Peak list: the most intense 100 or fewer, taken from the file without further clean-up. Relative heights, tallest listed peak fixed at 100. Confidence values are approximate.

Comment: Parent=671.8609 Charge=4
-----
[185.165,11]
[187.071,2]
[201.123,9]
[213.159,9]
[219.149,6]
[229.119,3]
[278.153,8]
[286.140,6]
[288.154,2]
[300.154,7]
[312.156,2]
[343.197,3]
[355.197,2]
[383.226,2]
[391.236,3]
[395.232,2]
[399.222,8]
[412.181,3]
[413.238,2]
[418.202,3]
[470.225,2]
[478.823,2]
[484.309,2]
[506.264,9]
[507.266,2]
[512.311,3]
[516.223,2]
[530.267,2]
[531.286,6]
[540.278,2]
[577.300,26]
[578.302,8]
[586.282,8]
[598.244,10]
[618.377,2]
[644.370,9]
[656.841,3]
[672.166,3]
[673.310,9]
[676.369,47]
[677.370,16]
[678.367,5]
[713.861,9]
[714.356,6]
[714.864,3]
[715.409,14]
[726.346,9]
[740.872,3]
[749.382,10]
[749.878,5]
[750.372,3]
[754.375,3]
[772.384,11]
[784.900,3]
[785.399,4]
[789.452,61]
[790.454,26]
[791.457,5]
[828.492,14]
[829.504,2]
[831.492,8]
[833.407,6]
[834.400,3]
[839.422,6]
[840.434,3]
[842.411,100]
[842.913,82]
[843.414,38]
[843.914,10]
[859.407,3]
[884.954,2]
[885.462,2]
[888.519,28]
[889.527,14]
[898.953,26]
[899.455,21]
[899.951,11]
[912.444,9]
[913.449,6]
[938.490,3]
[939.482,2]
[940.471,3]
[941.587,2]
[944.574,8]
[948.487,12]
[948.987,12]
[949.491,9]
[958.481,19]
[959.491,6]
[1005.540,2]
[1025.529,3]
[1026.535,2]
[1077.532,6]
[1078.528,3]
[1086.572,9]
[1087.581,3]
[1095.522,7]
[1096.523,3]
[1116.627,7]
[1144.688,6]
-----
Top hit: KVDAGDSVSVKPENAADIVLVADLMK
Confidence: very strong, 99%
Modified residues: none; Chemical formula: C116H198N30O40S; Calculated mass: 2683.4102 Da; Mass error: +1.6 ppm; Intensity explained: 81%; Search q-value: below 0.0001; Protein match: Apolipophorin (NEZAVI_LOCUS2652, A0A9P0E3J0); Position in protein: 3062-3087; Order not fixed by the main ion series: K1-D3, A4-D6, S7-V8, P12-E13, M25-K26
Peak identities: 842.411 = b17(2+), 842.913 = b17(2+) 13C, 789.452 = y7, 676.369 = y6, 843.414 = b17(2+) 13C2, 888.519 = y8, 898.953 = b18(2+), 790.454 = y7 13C, 577.300 = y5, 899.455 = b18(2+) 13C, 958.481 = b10, 677.370 = y6 13C, 889.527 = y8 13C, 948.987 = b19(2+) 13C, 948.487 = b19(2+), 899.951 = b18(2+) 13C2, 185.165 = internal IV-28, 772.384 = b8, 843.914 = b17(2+) 13C3, 598.244 = internal PENAAD, 749.382 = b15(2+), 201.123 = internal DI-28, 713.861 = b14(2+), 506.264 = y4, 1086.572 = b11, 949.491 = b19(2+) 13C2, 213.159 = internal IV, 399.222 = internal ADIV, 278.153 = y2, 586.282 = b6, 578.302 = y5 13C, 300.154 = internal ADI, 1116.627 = y10, 714.356 = b14(2+) 13C, 959.491 = b10 13C, 286.140 = internal VDA, 833.407 = b17-18(2+), 791.457 = y7 13C2, 678.367 = y6 13C2, 749.878 = b15(2+) 13C, 785.399 = b16(2+) 13C, 391.236 = y3, 656.841 = b13(2+), 740.872 = b15-17(2+), 1087.581 = b11 13C, 940.471 = b10-18, 754.375 = b8-18, 343.197 = b3, 412.181 = internal PENA, 714.864 = b14(2+) 13C2, 229.119 = internal DI, 750.372 = b15(2+) 13C2, 784.900 = b16(2+), 859.407 = b9, 939.482 = b19-18(2+), 355.197 = internal KPE, 507.266 = y4 13C, 395.232 = y7(2+), 187.071 = internal DA

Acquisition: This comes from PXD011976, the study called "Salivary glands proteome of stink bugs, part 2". The sample is from Nezara viridula. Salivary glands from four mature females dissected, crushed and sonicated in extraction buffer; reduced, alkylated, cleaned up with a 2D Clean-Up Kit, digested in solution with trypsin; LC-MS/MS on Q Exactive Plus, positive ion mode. Experimental condition: material: salivary glands; sex and stage: mature female; extract: soluble protein extract, trypsin digest. The digesting enzyme was trypsin. MS instrument: Q Exactive Plus.